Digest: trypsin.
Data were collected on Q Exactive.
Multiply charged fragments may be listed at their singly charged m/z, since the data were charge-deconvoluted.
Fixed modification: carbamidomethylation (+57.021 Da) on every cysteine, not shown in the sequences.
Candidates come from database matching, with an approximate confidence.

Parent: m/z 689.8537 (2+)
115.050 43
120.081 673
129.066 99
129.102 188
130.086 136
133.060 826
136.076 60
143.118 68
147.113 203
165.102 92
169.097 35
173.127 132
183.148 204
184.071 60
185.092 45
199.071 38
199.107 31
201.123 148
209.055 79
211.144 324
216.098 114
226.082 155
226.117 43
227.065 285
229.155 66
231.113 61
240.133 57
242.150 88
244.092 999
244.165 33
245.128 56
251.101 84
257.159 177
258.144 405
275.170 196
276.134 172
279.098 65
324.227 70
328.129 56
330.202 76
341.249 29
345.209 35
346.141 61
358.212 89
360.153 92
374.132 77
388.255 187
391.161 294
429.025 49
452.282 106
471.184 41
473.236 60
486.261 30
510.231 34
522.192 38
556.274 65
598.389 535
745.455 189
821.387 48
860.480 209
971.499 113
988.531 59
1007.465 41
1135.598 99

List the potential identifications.
DQFQDFPLIQK (prob. 99%)

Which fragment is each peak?
| m/z | ion |
|---|---|
| 244.092 | b2 |
| 120.081 | imm F |
| 598.389 | y5 |
| 258.144 | y2-NH3 |
| 211.144 | internal PL |
| 391.161 | b3 |
| 227.065 | b2-NH3 |
| 860.480 | y7 |
| 183.148 | internal PL-CO |
| 147.113 | y1 |
| 275.170 | y2 |
| 745.455 | y6 |
| 129.102 | y1-H2O |
| 388.255 | y3 |
| 257.159 | y2-H2O |
| 276.134 | internal QF |
| 226.082 | b2-H2O |
| 130.086 | y1-NH3 |
| 216.098 | a2 |
| 971.499 | y8-NH3 |
| 452.282 | internal PLIQ |
| 1135.598 | y9 |
| 360.153 | internal DFP |
| 358.212 | internal FPL |
| 242.150 | internal IQ |
| 374.132 | b3-NH3 |
| 324.227 | internal PLI |
| 473.236 | internal DFPL |
| 988.531 | y8 |
| 245.128 | internal FP |
| 486.261 | y8-NH3^2 |

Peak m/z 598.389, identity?
The m/z 598.389 peak is y5, meaning the last 5 residues (PLIQK), charge 1+.

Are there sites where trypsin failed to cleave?
None.